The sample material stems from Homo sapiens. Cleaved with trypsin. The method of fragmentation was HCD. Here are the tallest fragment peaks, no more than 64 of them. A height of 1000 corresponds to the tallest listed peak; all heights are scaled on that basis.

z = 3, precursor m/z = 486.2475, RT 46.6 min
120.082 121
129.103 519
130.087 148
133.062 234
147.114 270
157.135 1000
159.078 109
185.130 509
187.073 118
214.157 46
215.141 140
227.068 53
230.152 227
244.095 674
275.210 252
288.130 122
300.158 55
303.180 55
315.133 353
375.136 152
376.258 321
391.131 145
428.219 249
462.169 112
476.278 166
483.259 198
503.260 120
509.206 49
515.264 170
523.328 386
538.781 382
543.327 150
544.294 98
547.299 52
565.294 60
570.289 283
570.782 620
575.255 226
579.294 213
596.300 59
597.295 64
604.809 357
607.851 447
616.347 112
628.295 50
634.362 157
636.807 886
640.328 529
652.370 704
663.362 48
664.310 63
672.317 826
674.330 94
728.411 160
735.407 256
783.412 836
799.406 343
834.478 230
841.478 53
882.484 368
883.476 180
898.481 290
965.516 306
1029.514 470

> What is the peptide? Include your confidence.
LADQM(ox)VMEFTKK
Estimated confidence: near certain, 98%

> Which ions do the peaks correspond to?
ion	m/z
imm F	120.082
y1-18	129.103
y1-17	130.087
y1	147.114
a2	157.135
internal AD-28	159.078
b2	185.130
internal AD	187.073
internal TK	230.152
internal DQ	244.095
y2	275.210
b3	300.158
internal ADQ	315.133
y3	376.258
internal DQM(ox)	391.131
b4	428.219
internal ADQM(ox)	462.169
y8^2	515.264
y4	523.328
y9-18^2	570.289
y9-17^2	570.782
b5	575.255
y9^2	579.294
y10-64^2	604.809
y10-17^2	628.295
y5-18	634.362
y10^2	636.807
y5	652.370
b6	674.330
y6	783.412
y7	882.484
y8-64	965.516
y8	1029.514

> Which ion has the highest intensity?
Peak at m/z 157.135, assigned a2: the first 2 residues (LA), charge 1+, minus CO.